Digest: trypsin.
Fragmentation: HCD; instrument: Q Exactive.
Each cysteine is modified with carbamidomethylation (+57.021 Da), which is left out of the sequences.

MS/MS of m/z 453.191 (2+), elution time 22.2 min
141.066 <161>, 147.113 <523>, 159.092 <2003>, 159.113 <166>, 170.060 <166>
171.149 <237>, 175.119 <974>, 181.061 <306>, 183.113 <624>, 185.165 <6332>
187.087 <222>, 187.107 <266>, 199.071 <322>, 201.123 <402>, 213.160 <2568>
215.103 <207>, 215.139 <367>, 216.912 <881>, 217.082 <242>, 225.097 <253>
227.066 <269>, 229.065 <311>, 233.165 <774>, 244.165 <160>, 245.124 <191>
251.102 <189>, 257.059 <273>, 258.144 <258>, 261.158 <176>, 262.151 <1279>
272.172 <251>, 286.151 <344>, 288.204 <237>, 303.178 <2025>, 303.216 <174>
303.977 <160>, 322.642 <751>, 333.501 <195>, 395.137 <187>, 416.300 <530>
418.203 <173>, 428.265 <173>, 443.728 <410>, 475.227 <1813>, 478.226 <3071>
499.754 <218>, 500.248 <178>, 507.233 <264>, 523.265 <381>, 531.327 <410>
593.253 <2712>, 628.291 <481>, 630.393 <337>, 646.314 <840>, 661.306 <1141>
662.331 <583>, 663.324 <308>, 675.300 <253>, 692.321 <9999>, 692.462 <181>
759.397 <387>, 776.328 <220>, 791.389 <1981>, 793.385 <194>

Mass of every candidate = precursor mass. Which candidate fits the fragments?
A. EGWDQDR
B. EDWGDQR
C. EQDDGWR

Candidate B, EDWGDQR. The b and y ion matches total 3 for A, 6 for B and 2 for C.

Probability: 0.99
Matched peaks: 159.092 immonium W; 175.119 y(1); 217.082 a(2); 227.066 b(2)-H2O; 286.151 y(2)-NH3; 303.178 y(2); 322.642 y(5)-NH3++; 418.203 y(3); 475.227 y(4); 661.306 y(5); 776.328 y(6)
Apparently also in the isolation window: IVVDSESR, 2+, precursor 452.74. Ions: 213.160 b(2); 262.151 y(2); 478.226 y(4); 593.253 y(5); 692.321 y(6); 791.389 y(7)